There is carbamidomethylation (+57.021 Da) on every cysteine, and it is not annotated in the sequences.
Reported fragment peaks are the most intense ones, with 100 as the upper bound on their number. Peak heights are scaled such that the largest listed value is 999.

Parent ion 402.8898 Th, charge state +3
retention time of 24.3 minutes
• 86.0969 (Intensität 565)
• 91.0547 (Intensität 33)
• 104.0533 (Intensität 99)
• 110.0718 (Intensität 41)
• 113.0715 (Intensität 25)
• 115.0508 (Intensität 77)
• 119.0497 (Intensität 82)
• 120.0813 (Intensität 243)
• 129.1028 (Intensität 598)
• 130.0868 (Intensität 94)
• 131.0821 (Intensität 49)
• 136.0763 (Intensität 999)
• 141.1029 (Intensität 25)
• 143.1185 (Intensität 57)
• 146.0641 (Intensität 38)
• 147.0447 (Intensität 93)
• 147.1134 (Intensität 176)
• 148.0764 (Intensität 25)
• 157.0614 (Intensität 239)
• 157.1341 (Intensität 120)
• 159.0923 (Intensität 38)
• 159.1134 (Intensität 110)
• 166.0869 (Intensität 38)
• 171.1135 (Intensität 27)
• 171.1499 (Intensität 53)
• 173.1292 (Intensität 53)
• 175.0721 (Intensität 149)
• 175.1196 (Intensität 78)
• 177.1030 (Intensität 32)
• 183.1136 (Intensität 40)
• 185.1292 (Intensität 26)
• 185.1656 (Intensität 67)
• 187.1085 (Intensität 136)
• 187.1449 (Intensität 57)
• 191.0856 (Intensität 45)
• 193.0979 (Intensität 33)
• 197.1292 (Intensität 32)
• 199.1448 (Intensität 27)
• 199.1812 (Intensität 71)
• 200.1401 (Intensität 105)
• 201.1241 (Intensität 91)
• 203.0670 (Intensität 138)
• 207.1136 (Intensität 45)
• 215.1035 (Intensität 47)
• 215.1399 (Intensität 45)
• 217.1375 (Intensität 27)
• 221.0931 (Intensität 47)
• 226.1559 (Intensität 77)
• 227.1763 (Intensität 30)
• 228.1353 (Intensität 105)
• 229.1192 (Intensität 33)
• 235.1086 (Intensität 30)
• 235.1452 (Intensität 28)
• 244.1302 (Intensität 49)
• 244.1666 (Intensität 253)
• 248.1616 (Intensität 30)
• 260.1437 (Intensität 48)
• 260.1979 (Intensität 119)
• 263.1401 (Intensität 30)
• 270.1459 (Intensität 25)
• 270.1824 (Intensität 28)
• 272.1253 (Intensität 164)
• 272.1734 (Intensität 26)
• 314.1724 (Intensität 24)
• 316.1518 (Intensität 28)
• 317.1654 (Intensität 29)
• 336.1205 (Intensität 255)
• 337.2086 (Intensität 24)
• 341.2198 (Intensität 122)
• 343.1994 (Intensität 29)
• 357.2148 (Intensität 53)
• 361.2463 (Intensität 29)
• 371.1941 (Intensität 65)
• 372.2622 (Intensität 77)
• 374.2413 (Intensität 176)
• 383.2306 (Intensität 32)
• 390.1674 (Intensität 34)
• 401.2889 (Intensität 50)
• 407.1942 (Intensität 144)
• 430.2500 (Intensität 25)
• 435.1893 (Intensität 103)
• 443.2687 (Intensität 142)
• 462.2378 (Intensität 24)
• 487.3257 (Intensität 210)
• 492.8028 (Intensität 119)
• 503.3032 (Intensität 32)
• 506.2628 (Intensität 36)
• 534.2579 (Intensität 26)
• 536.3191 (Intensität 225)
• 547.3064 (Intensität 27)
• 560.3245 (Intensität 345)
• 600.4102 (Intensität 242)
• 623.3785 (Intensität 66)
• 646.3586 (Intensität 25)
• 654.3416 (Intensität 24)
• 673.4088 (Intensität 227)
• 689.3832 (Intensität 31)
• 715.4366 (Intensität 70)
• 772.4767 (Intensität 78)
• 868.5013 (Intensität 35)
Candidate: YGDVVLGMKPK, 99%
Mods: none
Precursor mass error: -0.2 ppm
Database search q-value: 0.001
Observed mass: 1205.648 Da
Order taken from the database: Y1-G2
Explained peaks: 147.1134 y1; 244.1666 y2; 372.2622 y3; 503.3032 y4; 560.3245 y5; 673.4088 y6; 337.2086 y6++; 772.4767 y7; 221.0931 b2; 336.1205 b3; 435.1893 b4; 534.2579 b5; 129.1028 y1-H2O; 130.0868 y1-NH3; 226.1559 y2-H2O; 193.0979 a2; 407.1942 a4; 506.2628 a5; 270.1824 internal VLG; 272.1253 internal GDV; 314.1724 internal DVV; 317.1654 internal GMK; 371.1941 internal GDVV; 430.2500 internal LGMK; 86.0969 L/I immonium; 104.0533 M immonium; 136.0763 Y immonium

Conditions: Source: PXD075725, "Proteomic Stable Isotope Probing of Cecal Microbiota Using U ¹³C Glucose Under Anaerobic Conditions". Conditions of this sample: organism: mouse cecal microbiota; treatment: 100% U-13C glucose labelling; medium: deoxygenated M9 medium with 0.3 g/L sodium thioglycolate; setting: anaerobic incubation. Protein cleavage by trypsin. MS instrument: Orbitrap Fusion Lumos | fragmentation: HCD.